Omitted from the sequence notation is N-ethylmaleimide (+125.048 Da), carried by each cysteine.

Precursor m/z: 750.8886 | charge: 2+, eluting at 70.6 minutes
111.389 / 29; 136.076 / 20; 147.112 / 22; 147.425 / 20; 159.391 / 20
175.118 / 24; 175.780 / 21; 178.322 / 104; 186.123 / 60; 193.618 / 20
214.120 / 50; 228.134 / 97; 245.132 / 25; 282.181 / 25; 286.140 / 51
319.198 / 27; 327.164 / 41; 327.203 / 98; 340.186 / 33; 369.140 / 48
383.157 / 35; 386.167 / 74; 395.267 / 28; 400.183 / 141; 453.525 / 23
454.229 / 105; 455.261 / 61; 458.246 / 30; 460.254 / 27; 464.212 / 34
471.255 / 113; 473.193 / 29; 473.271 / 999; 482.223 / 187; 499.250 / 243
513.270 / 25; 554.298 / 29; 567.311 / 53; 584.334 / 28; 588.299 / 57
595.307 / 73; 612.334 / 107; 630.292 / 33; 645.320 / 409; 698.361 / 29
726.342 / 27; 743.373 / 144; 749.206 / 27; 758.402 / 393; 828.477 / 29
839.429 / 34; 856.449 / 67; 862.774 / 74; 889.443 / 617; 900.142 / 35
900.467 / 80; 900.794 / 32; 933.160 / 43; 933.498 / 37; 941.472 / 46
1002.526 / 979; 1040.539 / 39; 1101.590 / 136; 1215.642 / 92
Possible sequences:
  GDINVLMLGDPGTAK (confidence 0.99)
PTMs: none
Elemental formula: C64H109N17O22S
Calculated mass: 1499.7654 Da
Mass error: -1.8 ppm
Explained intensity: 80%
Measured neutral mass: 1499.763 Da
Annotated peaks:
473.27 → y5
1002.53 → y10
889.44 → y9
645.32 → y7
758.40 → y8
499.25 → b5
482.22 → b5-NH3
743.37 → b7
400.18 → b4
1101.59 → y11
471.26 → a5
612.33 → b6
327.20 → INV internal
228.13 → IN internal
1215.64 → y12
595.31 → b6-NH3
856.45 → b8
455.26 → y5-H2O
186.12 → NV-CO internal
588.30 → y6
286.14 → b3
214.12 → NV internal
327.16 → PGTA internal
383.16 → b4-NH3
839.43 → b8-NH3
458.25 → NVLM internal
319.20 → y3
726.34 → b7-NH3
245.13 → LM internal
147.11 → y1

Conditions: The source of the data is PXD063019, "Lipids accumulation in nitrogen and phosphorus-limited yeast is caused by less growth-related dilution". The study covers Yarrowia lipolytica and Rhodotorula toruloides. Sample conditions: strain: IFO0880; material: cells; method: label-free data-dependent acquisition, Orbitrap Fusion Lumos. Digested with trypsin. Frag. method: HCD.